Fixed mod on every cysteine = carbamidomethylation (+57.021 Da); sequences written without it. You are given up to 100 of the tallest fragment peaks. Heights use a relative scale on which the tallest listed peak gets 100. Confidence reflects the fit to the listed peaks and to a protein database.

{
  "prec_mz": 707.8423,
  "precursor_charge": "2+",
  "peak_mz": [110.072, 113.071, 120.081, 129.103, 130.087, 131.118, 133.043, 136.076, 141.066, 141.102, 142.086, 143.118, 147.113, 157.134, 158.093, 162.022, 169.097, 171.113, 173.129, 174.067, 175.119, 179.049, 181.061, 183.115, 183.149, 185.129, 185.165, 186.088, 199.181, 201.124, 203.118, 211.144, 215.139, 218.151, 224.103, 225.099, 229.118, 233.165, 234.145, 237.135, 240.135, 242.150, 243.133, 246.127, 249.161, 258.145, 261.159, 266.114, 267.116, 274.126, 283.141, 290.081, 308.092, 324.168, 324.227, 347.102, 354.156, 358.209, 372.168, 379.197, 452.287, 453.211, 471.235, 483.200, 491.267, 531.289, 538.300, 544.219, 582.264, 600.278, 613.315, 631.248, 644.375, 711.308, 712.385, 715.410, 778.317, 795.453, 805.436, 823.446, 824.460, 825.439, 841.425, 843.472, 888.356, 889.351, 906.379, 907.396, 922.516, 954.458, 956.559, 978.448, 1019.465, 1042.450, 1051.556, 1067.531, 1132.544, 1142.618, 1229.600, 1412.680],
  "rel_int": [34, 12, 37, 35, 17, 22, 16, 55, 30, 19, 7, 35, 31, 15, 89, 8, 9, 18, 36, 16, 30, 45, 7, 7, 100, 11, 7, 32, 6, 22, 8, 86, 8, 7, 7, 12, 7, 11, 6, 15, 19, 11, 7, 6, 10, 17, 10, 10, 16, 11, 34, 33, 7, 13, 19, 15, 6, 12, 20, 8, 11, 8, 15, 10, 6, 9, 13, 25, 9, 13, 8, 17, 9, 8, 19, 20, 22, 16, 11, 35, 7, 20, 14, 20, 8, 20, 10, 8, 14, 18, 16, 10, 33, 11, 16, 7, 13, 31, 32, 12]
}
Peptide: NAPLLQFSHVEC
Assignment confidence: 0.99
Next best: n/a
Chemical formula: C62H95N17O19S
Mass error: -0.7 ppm
Backbone bonds with an ion: 9 of 11
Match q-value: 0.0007
Neutral mass: 1413.670 Da
Residues the ladder does not order: N1-A2, H9-V10
Marked peaks: y1 179.049 | y2 308.092 | y4 544.219 | y5 631.248 | y6 778.317 | y7 906.379 | y8 1019.465 | y9 1132.544 | y10 1229.600 | b2 186.088 | b3 283.141 | y2-18 290.081 | y7-17 889.351 | b3-17 266.114 | b4-17 379.197 | a2 158.093 | int. SHV 324.168 | int. PLL 324.227 | int. FSH-18 354.156 | int. FSH 372.168 | int. PLLQ 452.287 | int. SHVE 453.211 | int. FSHV 471.235 | immonium H 110.072 | immonium F 120.081 | immonium C(cam) 133.043

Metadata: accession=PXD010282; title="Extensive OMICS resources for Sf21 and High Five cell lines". Organisms in this study: Spodoptera frugiperda and Trichoplusia ni. Sample conditions: strain: Sf21; material: cells; extract: tryptic peptides, high pH reversed-phase prefractionated; method: MaxQuant Andromeda peak list, HCD FTMS. Proteolysis was carried out with trypsin. Where isotope peaks gave a fragment's charge, it was converted to its singly charged m/z.